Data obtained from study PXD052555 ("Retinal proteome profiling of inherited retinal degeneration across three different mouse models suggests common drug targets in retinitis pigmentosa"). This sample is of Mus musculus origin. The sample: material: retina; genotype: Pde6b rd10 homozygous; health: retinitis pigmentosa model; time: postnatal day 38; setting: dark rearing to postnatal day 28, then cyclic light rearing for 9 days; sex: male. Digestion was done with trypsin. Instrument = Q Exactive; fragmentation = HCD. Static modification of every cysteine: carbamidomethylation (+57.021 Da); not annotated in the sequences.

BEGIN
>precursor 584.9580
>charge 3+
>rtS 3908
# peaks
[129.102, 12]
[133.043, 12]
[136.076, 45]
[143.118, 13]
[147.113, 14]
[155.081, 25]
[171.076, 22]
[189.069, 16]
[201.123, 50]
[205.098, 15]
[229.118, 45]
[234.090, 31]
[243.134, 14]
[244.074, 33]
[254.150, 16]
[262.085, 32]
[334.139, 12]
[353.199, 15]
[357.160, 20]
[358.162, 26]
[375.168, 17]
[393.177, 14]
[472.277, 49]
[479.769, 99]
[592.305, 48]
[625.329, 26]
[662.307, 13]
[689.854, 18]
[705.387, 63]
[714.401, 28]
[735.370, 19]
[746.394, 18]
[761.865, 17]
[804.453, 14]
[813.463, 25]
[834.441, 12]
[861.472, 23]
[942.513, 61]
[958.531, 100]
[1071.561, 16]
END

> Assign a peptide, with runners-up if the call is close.
CTIEAGYPGVLSSRDK (confidence 0.99)

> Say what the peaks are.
{"147.113": "y1", "592.305": "y5", "705.387": "y6", "353.199": "y6^2", "804.453": "y7", "861.472": "y8", "958.531": "y9", "479.769": "y9^2", "625.329": "y12^2", "689.854": "y13^2", "746.394": "y14^2", "262.085": "b2", "375.168": "b3", "129.102": "y1-H2O", "244.074": "b2-H2O", "357.160": "b3-H2O", "133.043": "a1", "234.090": "a2", "155.081": "PG internal", "201.123": "LS internal", "243.134": "IE internal", "254.150": "PGV internal", "136.076": "imm(Y)"}
Probable second peptide in the scan: VEEVELPVEK [z=2] - b2 229.118, b3 358.162, y4 472.277, y6 714.401, y8 942.513, y9 1071.561